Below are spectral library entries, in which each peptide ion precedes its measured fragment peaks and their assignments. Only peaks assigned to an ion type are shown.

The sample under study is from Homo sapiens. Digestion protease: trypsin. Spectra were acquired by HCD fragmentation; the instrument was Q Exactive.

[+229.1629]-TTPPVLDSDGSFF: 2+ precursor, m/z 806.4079
* picco 120.081 int. 87 <immonium F>
* picco 166.086 int. 8 <y1>
* picco 169.134 int. 12 <PV-CO internal>
* picco 185.056 int. 6 <DS-H2O internal>
* picco 197.129 int. 6 <PV internal>
* picco 203.067 int. 12 <DS internal>
* picco 229.118 int. 12 <LD internal>
* picco 230.170 int. 28 <whole tag>
* picco 242.077 int. 8 <SDG-H2O internal>
* picco 260.088 int. 8 <SDG internal>
* picco 294.181 int. 6 <PPV internal>
* picco 313.155 int. 11 <y2>
* picco 331.218 int. 22 <b1>
* picco 404.270 int. 10 <a2>
* picco 414.256 int. 10 <b2-H2O>
* picco 432.266 int. 75 <b2>
* picco 522.292 int. 15 <PPVLD internal>
* picco 697.445 int. 27 <a5>
* picco 725.440 int. 100 <b5>
* picco 838.525 int. 26 <b6>
* picco 953.551 int. 20 <b7>
* picco 1155.613 int. 7 <b9>
* picco 1281.647 int. 11 <b11-H2O>
Confidence: confident, 99%